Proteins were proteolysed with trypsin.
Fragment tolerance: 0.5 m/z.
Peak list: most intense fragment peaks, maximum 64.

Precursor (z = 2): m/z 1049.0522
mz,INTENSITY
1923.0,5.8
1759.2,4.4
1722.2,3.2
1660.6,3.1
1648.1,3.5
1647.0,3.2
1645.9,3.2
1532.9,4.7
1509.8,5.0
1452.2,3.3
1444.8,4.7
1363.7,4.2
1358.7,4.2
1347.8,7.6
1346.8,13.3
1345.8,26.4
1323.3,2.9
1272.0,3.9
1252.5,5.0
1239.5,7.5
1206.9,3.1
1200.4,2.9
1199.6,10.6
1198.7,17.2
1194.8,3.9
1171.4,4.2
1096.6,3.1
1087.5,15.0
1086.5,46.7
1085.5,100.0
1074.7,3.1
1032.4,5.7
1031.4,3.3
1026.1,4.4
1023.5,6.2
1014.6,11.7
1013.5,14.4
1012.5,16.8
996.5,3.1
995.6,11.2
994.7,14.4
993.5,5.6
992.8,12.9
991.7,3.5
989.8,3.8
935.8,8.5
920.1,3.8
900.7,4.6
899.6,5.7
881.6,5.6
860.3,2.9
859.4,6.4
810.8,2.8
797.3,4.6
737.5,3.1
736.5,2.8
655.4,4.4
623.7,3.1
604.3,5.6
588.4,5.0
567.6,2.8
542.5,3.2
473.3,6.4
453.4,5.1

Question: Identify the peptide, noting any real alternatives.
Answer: LPQLNSVFIPEGVDDAQVR, probability 99%

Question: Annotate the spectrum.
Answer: 473.3 = y4, 588.4 = y5, 859.4 = y8, 1085.5 = y10, 1198.7 = y11, 1345.8 = y12, 1444.8 = y13, 1645.9 = y15, 992.8 = y18 2+, 899.6 = b8, 1012.5 = b9, 1509.8 = b14, 1923.0 = b18, 881.6 = b8-H2O, 994.7 = b9-H2O, 860.3 = y8 isotope, 1086.5 = y10 isotope, 1199.6 = y11 isotope, 1346.8 = y12 isotope, 1647.0 = y15 isotope

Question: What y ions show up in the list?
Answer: y4, y5, y8, y10, y11, y12, y13, y15 and y18.

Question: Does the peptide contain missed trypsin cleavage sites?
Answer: None present.

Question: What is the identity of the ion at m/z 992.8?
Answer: The signal at m/z 992.8 corresponds to y18 2+, namely the last 18 residues (PQLNSVFIPEGVDDAQVR), charge 2+.